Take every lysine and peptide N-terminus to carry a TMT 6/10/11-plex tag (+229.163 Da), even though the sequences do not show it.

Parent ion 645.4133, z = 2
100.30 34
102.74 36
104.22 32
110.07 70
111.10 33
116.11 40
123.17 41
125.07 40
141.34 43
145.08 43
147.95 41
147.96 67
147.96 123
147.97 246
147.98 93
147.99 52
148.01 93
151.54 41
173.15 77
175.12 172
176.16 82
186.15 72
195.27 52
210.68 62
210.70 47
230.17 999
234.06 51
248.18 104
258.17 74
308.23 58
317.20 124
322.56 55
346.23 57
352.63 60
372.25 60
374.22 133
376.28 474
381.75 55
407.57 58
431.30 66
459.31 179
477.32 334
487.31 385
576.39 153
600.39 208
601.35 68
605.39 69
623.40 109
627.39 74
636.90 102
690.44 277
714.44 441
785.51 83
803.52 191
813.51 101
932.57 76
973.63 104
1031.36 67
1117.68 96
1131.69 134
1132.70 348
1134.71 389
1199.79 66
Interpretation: SGLLNVTK
Certainty: confident
Mods: only the fixed ones; Chemical formula: C52[13C]8H106N12[15N]2O16; Share of listed intensity explained: 53%; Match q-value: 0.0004; Measured neutral mass: 1288.812 Da; Order not shown by the fragments: none
Peak annotations:
y1	376.28
y2	477.32
y3	576.39
y4	690.44
y5	803.52
y7	973.63
b1	317.20
b2	374.22
b3	487.31
b4	600.39
b5	714.44
b6	813.51
y5-H2O	785.51
a2	346.23
a3	459.31
prec-NH3(2+)	636.90
cleaved tag	230.17

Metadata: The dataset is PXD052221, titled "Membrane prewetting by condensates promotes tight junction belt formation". Material from Canis lupus familiaris was analysed. Time-resolved APEX2 proximity proteomics of ZO-1 in MDCK-II cells after a calcium switch, to follow how tight junction composition changes during belt assembly. Samples are compared with the calcium-depleted state (time zero) using TMT10plex labelling. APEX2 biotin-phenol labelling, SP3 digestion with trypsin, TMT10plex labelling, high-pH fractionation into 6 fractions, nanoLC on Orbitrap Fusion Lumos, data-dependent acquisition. Proteolysis was carried out with trypsin. Recorded on Orbitrap Fusion Lumos.